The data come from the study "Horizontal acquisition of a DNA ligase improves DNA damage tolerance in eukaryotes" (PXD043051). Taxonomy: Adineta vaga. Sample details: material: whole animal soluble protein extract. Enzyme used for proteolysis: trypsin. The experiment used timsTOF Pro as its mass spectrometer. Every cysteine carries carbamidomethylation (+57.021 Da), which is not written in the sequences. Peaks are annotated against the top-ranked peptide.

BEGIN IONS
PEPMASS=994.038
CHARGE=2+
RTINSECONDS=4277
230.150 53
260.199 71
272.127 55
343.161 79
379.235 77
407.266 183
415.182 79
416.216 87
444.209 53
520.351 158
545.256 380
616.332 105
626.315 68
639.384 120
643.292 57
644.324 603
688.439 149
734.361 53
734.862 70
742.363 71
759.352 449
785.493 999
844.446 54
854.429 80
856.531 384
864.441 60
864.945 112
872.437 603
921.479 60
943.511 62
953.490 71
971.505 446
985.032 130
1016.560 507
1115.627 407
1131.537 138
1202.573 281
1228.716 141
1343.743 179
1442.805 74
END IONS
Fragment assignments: -
Candidates, best first: unassigned
Measured neutral mass: 1986.061 Da